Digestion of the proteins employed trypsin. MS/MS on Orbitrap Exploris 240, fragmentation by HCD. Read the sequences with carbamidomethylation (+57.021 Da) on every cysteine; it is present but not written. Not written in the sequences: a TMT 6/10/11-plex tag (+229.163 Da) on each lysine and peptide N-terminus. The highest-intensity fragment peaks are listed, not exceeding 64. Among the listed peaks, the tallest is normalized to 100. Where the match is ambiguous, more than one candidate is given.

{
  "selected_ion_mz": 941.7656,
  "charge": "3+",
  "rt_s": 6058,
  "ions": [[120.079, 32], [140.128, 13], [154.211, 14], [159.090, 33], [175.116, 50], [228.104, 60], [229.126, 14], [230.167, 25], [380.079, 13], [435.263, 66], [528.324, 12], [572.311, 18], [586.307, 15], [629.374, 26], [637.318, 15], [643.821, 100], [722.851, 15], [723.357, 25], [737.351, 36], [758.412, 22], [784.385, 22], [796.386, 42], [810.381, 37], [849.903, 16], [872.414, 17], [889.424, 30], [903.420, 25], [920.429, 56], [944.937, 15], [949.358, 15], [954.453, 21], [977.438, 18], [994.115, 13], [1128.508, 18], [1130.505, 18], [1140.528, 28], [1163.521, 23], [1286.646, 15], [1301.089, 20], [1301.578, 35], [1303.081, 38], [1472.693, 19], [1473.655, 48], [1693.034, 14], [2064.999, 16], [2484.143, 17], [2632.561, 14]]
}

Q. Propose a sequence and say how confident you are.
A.
1) ANLTERQEDGEFWM[+15.9949]SFSDFLR | 99%

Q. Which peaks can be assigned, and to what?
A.
y1: 175.116
y3: 435.263
y5: 637.318
y6: 784.385
b3: 528.324
b4: 629.374
b5: 758.412
b8^2: 586.307
b9^2: 643.821
b11: 1472.693
b12^2: 810.381
b13^2: 903.420
y8-CH4SO: 954.453
y9-CH4SO: 1140.528
y12-CH4SO: 1473.655
b17-H2O^2: 1128.508
parent-CH4SO^3: 920.429
Imm-F: 120.079
Imm-W: 159.090
intact tag: 230.167

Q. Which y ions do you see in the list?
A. y1, y3, y5 and y6.